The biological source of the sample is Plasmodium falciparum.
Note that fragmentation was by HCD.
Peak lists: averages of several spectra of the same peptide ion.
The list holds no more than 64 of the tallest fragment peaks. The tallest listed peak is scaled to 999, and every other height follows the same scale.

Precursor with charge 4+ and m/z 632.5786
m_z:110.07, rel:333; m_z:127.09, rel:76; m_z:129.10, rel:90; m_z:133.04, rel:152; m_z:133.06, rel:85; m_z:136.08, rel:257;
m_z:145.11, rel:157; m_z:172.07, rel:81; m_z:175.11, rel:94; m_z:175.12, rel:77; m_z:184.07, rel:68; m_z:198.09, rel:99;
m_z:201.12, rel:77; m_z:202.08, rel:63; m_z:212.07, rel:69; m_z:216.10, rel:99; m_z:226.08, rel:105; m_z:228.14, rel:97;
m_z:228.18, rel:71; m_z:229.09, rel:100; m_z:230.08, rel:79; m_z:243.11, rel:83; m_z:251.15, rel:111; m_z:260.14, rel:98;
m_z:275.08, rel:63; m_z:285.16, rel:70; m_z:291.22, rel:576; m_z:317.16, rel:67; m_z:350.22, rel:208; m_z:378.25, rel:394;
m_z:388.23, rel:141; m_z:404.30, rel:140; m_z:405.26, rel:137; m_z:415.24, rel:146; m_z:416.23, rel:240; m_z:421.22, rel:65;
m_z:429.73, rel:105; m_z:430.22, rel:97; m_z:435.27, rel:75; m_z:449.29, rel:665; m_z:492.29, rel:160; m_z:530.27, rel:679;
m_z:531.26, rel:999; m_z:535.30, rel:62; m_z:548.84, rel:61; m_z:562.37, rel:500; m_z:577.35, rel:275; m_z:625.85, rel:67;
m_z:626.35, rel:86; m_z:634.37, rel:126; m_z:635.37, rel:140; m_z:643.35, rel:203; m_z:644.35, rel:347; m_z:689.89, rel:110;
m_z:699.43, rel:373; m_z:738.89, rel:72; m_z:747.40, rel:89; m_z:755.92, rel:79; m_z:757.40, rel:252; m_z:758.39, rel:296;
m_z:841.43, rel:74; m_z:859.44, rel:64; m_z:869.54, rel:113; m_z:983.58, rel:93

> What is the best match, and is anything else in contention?
[+144.1021]-NGVDINTC[+57.0215]NQNGLNGLHLASK[+144.1021]
Conf.: 0.99

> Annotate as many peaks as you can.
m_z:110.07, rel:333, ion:immonium H; m_z:127.09, rel:76, ion:none; m_z:129.10, rel:90, ion:none; m_z:133.04, rel:152, ion:immonium C(cam); m_z:133.06, rel:85, ion:none; m_z:136.08, rel:257, ion:none;
m_z:145.11, rel:157, ion:tag ion; m_z:172.07, rel:81, ion:int(NG); m_z:175.11, rel:94, ion:none; m_z:175.12, rel:77, ion:none; m_z:184.07, rel:68, ion:none; m_z:198.09, rel:99, ion:int(NT-18);
m_z:201.12, rel:77, ion:none; m_z:202.08, rel:63, ion:none; m_z:212.07, rel:69, ion:none; m_z:216.10, rel:99, ion:int(NT); m_z:226.08, rel:105, ion:none; m_z:228.14, rel:97, ion:int(IN);
m_z:228.18, rel:71, ion:none; m_z:229.09, rel:100, ion:none; m_z:230.08, rel:79, ion:none; m_z:243.11, rel:83, ion:int(NQ); m_z:251.15, rel:111, ion:int(LH); m_z:260.14, rel:98, ion:none;
m_z:275.08, rel:63, ion:int(C[+57.0215]N); m_z:285.16, rel:70, ion:int(NGL); m_z:291.22, rel:576, ion:y1; m_z:317.16, rel:67, ion:none; m_z:350.22, rel:208, ion:y5^2; m_z:378.25, rel:394, ion:y2;
m_z:388.23, rel:141, ion:none; m_z:404.30, rel:140, ion:none; m_z:405.26, rel:137, ion:none; m_z:415.24, rel:146, ion:b3; m_z:416.23, rel:240, ion:none; m_z:421.22, rel:65, ion:none;
m_z:429.73, rel:105, ion:none; m_z:430.22, rel:97, ion:none; m_z:435.27, rel:75, ion:y7^2; m_z:449.29, rel:665, ion:y3; m_z:492.29, rel:160, ion:y8^2; m_z:530.27, rel:679, ion:b4;
m_z:531.26, rel:999, ion:none; m_z:535.30, rel:62, ion:none; m_z:548.84, rel:61, ion:y9^2; m_z:562.37, rel:500, ion:y4; m_z:577.35, rel:275, ion:y10^2; m_z:625.85, rel:67, ion:y11-17^2;
m_z:626.35, rel:86, ion:y11-17^2 M+1; m_z:634.37, rel:126, ion:y11^2; m_z:635.37, rel:140, ion:none; m_z:643.35, rel:203, ion:b5; m_z:644.35, rel:347, ion:none; m_z:689.89, rel:110, ion:y12-17^2;
m_z:699.43, rel:373, ion:y5; m_z:738.89, rel:72, ion:none; m_z:747.40, rel:89, ion:none; m_z:755.92, rel:79, ion:none; m_z:757.40, rel:252, ion:b6; m_z:758.39, rel:296, ion:none;
m_z:841.43, rel:74, ion:b7-17; m_z:859.44, rel:64, ion:none; m_z:869.54, rel:113, ion:y7; m_z:983.58, rel:93, ion:y8

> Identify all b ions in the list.
b3, b4, b5 and b6.

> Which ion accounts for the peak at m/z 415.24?
What appears at m/z 415.24 is b3, namely the first 3 residues (NGV), charge 1+.

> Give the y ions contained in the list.
y1, y2, y3, y4, y5, y7, y8, y9, y10 and y11.